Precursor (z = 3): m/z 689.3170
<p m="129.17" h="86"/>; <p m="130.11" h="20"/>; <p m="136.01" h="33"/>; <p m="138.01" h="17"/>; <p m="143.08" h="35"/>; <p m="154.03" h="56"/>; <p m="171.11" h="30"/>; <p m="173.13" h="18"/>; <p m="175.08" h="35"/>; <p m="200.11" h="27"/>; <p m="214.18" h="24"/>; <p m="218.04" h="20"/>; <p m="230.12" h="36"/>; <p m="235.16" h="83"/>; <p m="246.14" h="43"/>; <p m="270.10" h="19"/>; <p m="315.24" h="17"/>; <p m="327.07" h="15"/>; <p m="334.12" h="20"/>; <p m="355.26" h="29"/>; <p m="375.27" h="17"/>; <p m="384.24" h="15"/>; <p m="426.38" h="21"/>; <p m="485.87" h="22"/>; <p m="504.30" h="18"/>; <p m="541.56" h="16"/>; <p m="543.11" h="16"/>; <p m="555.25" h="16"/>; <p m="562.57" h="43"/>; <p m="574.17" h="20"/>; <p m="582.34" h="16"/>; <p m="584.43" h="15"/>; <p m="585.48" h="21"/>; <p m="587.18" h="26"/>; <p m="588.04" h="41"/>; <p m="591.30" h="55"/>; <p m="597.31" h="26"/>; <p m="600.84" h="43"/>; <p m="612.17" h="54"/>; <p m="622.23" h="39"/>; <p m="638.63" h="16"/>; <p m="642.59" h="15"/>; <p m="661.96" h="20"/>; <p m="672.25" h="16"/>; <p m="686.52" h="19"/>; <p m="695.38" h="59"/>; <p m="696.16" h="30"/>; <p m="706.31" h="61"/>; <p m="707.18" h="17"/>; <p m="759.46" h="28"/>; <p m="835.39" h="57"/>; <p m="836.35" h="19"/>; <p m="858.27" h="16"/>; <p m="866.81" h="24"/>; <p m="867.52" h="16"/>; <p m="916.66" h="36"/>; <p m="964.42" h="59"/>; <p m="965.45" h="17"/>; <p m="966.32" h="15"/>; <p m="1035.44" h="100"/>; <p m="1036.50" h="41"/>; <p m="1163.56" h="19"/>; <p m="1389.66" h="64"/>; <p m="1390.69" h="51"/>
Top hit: SM(+15.99)VNTKPEKAEEDSEEAR
Match confidence: firm
Chemical formula: C82H136N24O36S
Error: +1.1 ppm
Explained intensity: 48%
Bonds covered: 14 of 17
Protein: Hsp90 co-chaperone Cdc37 (Cdc37, Q61081)
Taxon: Mus musculus
Residues whose order the peaks leave open: S1-M2, N4-T5, P7-E8
Explained peaks:
<p m="129.17" h="86"/> = n/a; <p m="130.11" h="20"/> = n/a; <p m="136.01" h="33"/> = n/a; <p m="138.01" h="17"/> = n/a; <p m="143.08" h="35"/> = n/a; <p m="154.03" h="56"/> = n/a; <p m="171.11" h="30"/> = n/a; <p m="173.13" h="18"/> = n/a; <p m="175.08" h="35"/> = y(1); <p m="200.11" h="27"/> = n/a; <p m="214.18" h="24"/> = n/a; <p m="218.04" h="20"/> = n/a; <p m="230.12" h="36"/> = n/a; <p m="235.16" h="83"/> = b(2); <p m="246.14" h="43"/> = y(2); <p m="270.10" h="19"/> = n/a; <p m="315.24" h="17"/> = n/a; <p m="327.07" h="15"/> = n/a; <p m="334.12" h="20"/> = b(3); <p m="355.26" h="29"/> = n/a; <p m="375.27" h="17"/> = y(3); <p m="384.24" h="15"/> = n/a; <p m="426.38" h="21"/> = n/a; <p m="485.87" h="22"/> = n/a; <p m="504.30" h="18"/> = y(4); <p m="541.56" h="16"/> = n/a; <p m="543.11" h="16"/> = n/a; <p m="555.25" h="16"/> = n/a; <p m="562.57" h="43"/> = n/a; <p m="574.17" h="20"/> = n/a; <p m="582.34" h="16"/> = y(10)^2; <p m="584.43" h="15"/> = n/a; <p m="585.48" h="21"/> = n/a; <p m="587.18" h="26"/> = n/a; <p m="588.04" h="41"/> = n/a; <p m="591.30" h="55"/> = y(5); <p m="597.31" h="26"/> = n/a; <p m="600.84" h="43"/> = n/a; <p m="612.17" h="54"/> = n/a; <p m="622.23" h="39"/> = n/a; <p m="638.63" h="16"/> = n/a; <p m="642.59" h="15"/> = n/a; <p m="661.96" h="20"/> = n/a; <p m="672.25" h="16"/> = n/a; <p m="686.52" h="19"/> = y(12)-18^2; <p m="695.38" h="59"/> = y(12)^2; <p m="696.16" h="30"/> = n/a; <p m="706.31" h="61"/> = y(6); <p m="707.18" h="17"/> = y(6)+i; <p m="759.46" h="28"/> = y(13)^2; <p m="835.39" h="57"/> = y(7); <p m="836.35" h="19"/> = y(7)+i; <p m="858.27" h="16"/> = n/a; <p m="866.81" h="24"/> = y(15)^2; <p m="867.52" h="16"/> = n/a; <p m="916.66" h="36"/> = y(16)^2; <p m="964.42" h="59"/> = y(8); <p m="965.45" h="17"/> = y(8)+i; <p m="966.32" h="15"/> = n/a; <p m="1035.44" h="100"/> = y(9); <p m="1036.50" h="41"/> = y(9)+i; <p m="1163.56" h="19"/> = y(10); <p m="1389.66" h="64"/> = y(12); <p m="1390.69" h="51"/> = y(12)+i

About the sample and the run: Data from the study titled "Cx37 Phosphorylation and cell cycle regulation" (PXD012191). This sample is of Mus musculus origin. Run on Orbitrap Fusion Lumos. Fragment m/z values are accurate only to about 0.5.